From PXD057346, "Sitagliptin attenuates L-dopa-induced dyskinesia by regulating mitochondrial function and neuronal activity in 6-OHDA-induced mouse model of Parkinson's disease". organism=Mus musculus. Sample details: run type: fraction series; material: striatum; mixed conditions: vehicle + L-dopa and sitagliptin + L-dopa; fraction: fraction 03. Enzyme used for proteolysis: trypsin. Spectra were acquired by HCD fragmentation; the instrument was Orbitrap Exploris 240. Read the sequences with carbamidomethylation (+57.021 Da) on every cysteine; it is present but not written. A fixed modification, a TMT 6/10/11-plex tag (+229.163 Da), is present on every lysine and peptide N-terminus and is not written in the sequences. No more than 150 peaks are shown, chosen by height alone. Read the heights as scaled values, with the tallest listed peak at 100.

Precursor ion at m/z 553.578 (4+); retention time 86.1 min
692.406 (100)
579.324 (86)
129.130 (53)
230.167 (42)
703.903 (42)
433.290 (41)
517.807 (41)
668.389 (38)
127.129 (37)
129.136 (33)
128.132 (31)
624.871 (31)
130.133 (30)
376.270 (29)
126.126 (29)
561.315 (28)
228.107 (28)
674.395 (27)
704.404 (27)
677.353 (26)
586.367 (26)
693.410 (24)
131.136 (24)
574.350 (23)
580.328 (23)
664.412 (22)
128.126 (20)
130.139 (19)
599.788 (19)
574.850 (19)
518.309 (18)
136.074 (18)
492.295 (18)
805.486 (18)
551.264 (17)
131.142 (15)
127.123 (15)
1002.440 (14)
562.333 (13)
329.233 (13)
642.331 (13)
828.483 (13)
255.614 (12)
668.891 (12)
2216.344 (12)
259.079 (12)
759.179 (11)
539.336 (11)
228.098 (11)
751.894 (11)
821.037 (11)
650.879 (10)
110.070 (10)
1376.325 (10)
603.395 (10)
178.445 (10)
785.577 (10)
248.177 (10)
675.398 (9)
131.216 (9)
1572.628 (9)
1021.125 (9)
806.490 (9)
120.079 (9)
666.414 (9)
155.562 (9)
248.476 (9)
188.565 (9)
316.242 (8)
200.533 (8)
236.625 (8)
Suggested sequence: VYSILASTLKDEGK [firm]
PTMs: only the fixed ones | Chemical formula: C92[13C]12H174N19[15N]3O29 | Explained intensity: 76% | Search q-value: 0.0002 | From protein: WD repeat-containing protein 1 (Wdr1, O88342) | Location: 471-484 | Order not shown by the fragments: none
Ion assignments:
376.270 y1
433.290 y2
562.333 y3
677.353 y4
517.807 y5 2+
574.350 y6 2+
624.871 y7 2+
668.389 y8 2+
703.903 y9 2+
329.233 b1
492.295 b2
579.324 b3
692.406 b4
805.486 b5
561.315 b3-H2O
674.395 b4-H2O
664.412 a4
586.367 int LKD
136.074 imm. Y
230.167 intact tag
126.126 reporter ion
127.123 reporter ion
127.129 reporter ion
128.126 reporter ion
128.132 reporter ion
129.130 reporter ion
129.136 reporter ion
130.133 reporter ion
130.139 reporter ion
131.136 reporter ion
131.142 reporter ion
518.309 y5 2+ M+1
574.850 y6 2+ M+1
580.328 b3 M+1
668.891 y8 2+ M+1
675.398 b4-H2O M+1
693.410 b4 M+1
704.404 y9 2+ M+1
806.490 b5 M+1